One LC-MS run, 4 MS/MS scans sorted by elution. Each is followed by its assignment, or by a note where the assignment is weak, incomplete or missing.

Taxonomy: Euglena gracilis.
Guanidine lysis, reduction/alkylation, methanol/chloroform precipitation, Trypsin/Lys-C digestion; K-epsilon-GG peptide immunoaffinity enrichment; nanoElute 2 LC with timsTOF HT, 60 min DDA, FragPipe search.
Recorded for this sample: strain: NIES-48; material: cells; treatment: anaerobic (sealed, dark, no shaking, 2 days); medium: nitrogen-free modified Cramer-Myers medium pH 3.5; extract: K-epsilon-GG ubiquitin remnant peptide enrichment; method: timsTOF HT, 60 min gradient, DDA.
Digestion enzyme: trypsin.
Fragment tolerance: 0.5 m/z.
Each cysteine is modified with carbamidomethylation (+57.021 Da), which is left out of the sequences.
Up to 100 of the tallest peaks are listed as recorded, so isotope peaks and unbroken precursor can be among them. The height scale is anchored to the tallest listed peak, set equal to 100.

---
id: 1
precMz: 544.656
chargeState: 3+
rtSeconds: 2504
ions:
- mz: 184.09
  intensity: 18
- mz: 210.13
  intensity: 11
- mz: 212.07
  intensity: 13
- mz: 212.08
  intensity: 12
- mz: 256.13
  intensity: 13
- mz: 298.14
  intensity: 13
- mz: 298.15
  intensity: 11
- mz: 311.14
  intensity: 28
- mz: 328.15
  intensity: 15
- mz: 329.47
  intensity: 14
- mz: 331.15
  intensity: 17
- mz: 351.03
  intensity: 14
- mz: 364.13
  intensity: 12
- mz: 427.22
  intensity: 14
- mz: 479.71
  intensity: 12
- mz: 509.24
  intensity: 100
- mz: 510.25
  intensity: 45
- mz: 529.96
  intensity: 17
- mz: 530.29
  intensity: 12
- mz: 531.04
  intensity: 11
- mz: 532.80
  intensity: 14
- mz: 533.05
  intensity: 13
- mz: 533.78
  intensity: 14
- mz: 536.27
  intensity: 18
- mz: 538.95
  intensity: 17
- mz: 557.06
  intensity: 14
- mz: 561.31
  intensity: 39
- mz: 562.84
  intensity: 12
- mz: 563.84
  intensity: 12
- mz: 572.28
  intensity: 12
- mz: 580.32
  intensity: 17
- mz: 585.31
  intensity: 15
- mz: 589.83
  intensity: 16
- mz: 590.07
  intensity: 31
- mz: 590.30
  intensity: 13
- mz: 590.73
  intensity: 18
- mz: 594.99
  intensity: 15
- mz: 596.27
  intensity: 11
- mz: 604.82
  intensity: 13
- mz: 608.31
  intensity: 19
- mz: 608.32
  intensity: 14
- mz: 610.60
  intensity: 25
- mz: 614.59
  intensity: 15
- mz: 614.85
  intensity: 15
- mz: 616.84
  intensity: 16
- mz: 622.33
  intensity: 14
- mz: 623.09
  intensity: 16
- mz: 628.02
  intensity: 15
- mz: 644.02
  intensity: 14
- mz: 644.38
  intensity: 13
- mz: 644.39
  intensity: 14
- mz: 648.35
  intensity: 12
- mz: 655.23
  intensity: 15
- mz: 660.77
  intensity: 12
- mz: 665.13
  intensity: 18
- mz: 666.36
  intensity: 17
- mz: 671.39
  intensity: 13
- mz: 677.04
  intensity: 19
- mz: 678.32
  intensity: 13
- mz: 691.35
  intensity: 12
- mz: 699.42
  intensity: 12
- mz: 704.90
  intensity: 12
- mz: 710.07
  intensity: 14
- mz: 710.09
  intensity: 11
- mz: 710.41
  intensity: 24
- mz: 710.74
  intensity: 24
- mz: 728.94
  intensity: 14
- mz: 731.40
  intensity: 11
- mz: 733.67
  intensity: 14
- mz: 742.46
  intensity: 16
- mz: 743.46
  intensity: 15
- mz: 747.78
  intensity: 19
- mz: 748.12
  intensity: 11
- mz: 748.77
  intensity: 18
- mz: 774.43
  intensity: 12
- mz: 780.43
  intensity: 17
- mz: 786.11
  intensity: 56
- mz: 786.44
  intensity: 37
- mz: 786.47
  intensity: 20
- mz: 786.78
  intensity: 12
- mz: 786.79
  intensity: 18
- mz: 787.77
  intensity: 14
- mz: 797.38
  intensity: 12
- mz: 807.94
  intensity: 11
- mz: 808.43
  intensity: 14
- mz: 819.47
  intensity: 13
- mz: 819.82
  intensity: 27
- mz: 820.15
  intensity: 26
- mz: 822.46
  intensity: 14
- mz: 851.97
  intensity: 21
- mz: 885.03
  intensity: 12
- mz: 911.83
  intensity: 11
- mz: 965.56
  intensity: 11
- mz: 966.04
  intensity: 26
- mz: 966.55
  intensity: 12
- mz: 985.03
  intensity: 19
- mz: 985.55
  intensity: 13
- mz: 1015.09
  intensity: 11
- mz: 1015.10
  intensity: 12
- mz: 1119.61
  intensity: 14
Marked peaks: nothing assigned
Possible identities: none found

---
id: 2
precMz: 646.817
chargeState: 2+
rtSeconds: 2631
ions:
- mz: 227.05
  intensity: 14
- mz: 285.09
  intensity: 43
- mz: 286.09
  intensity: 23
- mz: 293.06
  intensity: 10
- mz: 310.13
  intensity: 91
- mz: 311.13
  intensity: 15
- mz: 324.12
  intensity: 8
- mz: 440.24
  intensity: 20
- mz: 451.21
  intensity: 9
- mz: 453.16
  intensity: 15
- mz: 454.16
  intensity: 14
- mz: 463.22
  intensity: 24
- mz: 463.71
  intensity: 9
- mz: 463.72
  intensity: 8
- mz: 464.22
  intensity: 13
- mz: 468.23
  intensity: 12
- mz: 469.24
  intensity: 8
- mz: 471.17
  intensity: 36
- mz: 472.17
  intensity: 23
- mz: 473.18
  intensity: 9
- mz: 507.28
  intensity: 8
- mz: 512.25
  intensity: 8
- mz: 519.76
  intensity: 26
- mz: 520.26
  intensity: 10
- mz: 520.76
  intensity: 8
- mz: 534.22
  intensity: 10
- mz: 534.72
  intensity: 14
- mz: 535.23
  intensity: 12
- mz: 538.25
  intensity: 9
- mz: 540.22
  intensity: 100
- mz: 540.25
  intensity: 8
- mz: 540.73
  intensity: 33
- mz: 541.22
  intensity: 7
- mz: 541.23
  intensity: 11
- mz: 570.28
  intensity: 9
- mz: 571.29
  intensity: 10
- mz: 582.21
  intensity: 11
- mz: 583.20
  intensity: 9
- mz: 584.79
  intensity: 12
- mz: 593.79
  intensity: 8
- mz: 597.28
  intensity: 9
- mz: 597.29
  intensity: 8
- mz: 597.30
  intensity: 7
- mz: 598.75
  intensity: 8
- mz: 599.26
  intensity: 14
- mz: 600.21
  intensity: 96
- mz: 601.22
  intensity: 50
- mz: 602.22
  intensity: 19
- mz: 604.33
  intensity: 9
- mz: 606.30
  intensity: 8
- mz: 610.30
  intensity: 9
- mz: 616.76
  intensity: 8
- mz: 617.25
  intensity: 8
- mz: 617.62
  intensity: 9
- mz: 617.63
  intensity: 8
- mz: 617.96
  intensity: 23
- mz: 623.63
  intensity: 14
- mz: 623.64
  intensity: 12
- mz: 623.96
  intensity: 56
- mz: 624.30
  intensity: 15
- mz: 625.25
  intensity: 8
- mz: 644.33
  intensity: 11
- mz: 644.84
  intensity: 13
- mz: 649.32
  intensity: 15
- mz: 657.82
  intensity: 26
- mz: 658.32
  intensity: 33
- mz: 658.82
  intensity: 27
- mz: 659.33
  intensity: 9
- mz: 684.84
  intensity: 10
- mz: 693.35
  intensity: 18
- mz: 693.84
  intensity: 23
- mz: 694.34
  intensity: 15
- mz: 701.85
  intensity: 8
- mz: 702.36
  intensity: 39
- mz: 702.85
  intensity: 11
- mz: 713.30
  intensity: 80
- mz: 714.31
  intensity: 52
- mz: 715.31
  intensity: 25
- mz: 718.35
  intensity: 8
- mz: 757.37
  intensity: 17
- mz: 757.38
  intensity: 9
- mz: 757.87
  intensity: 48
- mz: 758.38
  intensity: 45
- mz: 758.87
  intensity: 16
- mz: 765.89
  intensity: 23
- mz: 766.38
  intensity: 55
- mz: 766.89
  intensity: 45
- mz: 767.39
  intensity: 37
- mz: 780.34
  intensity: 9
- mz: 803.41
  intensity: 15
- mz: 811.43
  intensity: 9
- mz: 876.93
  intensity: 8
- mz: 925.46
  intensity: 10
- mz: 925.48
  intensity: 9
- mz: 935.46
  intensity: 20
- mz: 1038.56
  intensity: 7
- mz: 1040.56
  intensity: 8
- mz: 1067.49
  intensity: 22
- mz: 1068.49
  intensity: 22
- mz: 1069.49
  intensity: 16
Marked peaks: nothing assigned
Possible identities: no peptide assigned

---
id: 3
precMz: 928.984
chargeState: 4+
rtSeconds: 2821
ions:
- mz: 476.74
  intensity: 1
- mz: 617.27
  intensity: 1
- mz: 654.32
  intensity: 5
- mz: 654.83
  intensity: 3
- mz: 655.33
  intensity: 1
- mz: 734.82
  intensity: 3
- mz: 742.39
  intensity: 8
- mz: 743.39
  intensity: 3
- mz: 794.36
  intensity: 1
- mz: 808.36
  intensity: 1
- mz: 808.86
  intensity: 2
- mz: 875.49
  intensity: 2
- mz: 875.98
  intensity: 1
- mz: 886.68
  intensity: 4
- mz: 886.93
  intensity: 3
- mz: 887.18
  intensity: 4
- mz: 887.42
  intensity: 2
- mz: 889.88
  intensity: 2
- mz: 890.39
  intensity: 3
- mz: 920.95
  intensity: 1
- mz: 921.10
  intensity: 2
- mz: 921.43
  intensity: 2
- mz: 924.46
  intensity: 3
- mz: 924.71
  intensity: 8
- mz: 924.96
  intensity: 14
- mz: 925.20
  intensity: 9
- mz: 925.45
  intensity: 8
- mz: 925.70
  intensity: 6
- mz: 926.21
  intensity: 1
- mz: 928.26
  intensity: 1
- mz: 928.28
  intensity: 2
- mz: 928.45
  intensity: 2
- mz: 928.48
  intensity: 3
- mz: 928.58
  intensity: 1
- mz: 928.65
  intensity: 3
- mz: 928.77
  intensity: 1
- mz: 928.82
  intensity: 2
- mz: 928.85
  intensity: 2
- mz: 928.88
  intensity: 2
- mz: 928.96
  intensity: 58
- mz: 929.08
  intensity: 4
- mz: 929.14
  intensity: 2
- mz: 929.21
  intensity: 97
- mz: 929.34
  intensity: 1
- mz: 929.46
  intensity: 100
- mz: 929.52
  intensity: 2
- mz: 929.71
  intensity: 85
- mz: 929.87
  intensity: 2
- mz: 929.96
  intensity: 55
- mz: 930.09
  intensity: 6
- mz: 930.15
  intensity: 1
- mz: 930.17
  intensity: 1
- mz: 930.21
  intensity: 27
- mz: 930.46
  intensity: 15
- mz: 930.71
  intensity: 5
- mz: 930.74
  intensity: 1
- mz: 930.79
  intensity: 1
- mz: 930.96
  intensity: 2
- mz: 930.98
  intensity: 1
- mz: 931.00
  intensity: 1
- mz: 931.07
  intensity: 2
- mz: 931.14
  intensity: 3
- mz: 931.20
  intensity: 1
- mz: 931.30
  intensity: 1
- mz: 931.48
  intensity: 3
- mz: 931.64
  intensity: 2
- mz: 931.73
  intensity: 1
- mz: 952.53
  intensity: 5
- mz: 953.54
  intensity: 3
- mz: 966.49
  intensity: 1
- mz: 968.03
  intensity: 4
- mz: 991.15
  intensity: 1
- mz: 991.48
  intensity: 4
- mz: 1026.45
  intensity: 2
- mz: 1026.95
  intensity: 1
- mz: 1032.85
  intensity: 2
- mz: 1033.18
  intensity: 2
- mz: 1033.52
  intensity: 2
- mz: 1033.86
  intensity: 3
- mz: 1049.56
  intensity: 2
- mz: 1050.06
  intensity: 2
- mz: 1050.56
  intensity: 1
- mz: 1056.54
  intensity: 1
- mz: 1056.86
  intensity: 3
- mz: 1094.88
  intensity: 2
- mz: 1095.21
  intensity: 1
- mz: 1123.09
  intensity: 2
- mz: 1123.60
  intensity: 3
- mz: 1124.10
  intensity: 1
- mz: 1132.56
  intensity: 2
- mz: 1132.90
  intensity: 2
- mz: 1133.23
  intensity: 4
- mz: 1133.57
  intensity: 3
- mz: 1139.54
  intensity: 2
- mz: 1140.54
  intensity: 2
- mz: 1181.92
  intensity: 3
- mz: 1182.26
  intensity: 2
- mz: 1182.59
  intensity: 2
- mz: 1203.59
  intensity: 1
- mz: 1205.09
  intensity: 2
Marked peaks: nothing assigned
Possible identities: no reliable match

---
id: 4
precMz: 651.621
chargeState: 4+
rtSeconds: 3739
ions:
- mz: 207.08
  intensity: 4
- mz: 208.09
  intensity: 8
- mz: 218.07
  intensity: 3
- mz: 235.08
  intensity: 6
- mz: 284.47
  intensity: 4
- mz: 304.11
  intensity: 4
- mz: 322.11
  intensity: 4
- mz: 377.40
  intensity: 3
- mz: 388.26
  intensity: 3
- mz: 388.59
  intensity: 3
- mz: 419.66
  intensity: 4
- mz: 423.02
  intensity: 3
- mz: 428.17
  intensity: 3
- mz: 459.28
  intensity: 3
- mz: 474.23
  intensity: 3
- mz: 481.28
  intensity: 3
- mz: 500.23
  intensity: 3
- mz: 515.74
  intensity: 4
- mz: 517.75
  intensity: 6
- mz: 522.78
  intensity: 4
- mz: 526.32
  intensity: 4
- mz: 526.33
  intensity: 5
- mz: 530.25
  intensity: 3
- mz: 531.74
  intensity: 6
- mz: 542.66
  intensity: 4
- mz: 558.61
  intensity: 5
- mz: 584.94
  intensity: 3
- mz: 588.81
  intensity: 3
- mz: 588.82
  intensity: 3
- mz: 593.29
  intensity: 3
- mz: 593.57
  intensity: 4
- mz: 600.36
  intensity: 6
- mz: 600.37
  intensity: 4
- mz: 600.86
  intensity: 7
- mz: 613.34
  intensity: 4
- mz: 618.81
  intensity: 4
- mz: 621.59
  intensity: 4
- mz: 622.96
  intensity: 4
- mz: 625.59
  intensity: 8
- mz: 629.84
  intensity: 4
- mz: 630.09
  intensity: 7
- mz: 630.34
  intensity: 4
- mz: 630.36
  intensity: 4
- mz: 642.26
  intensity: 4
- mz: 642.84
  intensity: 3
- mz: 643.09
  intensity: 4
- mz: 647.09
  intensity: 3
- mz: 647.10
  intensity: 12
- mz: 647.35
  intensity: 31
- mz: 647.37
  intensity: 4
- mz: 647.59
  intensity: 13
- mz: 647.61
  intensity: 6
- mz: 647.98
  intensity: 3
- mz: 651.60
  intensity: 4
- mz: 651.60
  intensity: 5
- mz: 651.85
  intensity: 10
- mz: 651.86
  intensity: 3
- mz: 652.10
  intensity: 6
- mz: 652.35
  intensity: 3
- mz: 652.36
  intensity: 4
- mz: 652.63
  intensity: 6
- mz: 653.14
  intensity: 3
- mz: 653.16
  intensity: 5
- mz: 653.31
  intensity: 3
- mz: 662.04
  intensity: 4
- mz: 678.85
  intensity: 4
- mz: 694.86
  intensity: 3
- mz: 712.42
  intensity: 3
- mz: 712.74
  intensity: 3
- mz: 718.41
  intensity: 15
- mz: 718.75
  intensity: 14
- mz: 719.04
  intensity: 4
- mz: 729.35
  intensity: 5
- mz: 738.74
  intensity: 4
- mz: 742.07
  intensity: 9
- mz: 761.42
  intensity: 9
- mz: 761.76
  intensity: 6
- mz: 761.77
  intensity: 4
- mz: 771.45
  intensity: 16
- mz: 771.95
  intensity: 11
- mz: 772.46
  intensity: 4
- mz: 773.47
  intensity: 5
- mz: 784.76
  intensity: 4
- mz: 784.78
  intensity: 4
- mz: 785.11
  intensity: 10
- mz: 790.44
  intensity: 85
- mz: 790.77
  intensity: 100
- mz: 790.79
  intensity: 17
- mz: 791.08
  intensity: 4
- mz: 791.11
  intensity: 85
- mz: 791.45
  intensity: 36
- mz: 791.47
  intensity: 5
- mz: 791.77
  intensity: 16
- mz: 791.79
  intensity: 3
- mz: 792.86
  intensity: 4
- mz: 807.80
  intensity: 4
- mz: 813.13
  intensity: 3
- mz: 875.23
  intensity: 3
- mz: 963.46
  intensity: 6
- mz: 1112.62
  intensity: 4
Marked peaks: 388.26 y3 +LKK, 771.45 y13++, 718.41 y18+++, 761.42 y19+++ +E, 790.77 y20+++ +S, 235.08 b2 +SF, 322.11 b3 +S, 963.46 b8
Possible identities:
1. SFSEGLRWVTEIFHTLKALLKK 80%